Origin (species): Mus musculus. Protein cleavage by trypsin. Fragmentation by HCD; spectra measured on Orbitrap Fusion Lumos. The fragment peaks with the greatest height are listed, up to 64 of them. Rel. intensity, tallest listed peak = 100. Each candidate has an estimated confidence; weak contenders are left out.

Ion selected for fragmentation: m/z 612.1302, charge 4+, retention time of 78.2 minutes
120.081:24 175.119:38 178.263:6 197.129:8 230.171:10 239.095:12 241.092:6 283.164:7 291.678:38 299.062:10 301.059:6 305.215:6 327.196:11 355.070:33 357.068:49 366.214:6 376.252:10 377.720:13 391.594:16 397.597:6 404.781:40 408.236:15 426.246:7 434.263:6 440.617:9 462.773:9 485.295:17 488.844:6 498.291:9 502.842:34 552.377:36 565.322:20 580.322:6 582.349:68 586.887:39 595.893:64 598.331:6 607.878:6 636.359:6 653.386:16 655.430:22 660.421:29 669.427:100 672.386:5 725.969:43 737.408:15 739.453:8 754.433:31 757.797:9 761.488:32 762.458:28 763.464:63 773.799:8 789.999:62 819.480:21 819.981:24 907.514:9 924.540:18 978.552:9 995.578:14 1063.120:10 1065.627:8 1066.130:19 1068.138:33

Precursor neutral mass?
2444.492 Da, where the mass equals 4 times (m/z − 1.00728).

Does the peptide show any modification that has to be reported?
Yes - a TMTpro tag on the N-terminus and a TMTpro tag on K2.

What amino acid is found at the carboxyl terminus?
Residue: arginine (R).

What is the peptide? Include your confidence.
[+304.2071]-AK[+304.2071]PVVSFIAGITAPPGRR (prob. 99%)

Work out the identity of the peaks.
175.119 y1; 485.295 y4; 582.349 y5; 291.678 y5++; 653.386 y6; 327.196 y6++; 754.433 y7; 377.720 y7++; 434.263 y8++; 924.540 y9; 462.773 y9++; 995.578 y10; 498.291 y10++; 819.480 y16++; 376.252 b1; 404.781 b2++; 502.842 b4++; 552.377 b5++; 595.893 b6++; 669.427 b7++; 725.969 b8++; 761.488 b9++; 789.999 b10++; 757.797 b17+++; 565.322 y5-NH3; 283.164 y5-NH3++; 636.359 y6-NH3; 737.408 y7-NH3; 907.514 y9-NH3; 978.552 y10-NH3; 586.887 b6-H2O++; 660.421 b7-H2O++; 607.878 p-NH3++++; 197.129 internal PV; 408.236 internal PPGR; 120.081 immonium F; 305.215 whole tag; 819.981 y16++ isotope